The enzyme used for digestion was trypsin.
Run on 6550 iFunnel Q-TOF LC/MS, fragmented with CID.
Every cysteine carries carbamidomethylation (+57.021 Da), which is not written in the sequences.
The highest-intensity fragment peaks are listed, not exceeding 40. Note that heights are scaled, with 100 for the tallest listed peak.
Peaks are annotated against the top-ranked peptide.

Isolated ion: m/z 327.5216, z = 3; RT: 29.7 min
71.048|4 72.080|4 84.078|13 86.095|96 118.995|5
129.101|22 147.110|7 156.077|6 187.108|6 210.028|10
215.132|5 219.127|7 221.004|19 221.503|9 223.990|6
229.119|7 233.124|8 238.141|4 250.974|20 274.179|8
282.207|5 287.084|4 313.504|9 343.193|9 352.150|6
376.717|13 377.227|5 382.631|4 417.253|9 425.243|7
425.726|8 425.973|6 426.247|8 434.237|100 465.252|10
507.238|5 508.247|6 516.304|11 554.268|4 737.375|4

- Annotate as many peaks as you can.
  434.237 [y8^2]; 86.095 [immonium L/I]; 129.101 [y1-18]; 376.717 [y7^2]; 516.304 [y5]; 465.252 [b4]; 417.253 [y4]; 343.193 [y3-17]; 233.124 [b4^2]; 425.726 [y8-17^2]; 147.110 [y1]; 229.119 [b2]; 72.080 [immonium V]

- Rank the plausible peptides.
  LDVHVGNVK
Confidence: 85%
Runners-up: none of these - 15%

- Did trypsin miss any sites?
  Zero missed sites.

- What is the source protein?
  Malate dehydrogenase (L484_021791, W9QHK5, Morus notabilis), residues 172 to 180.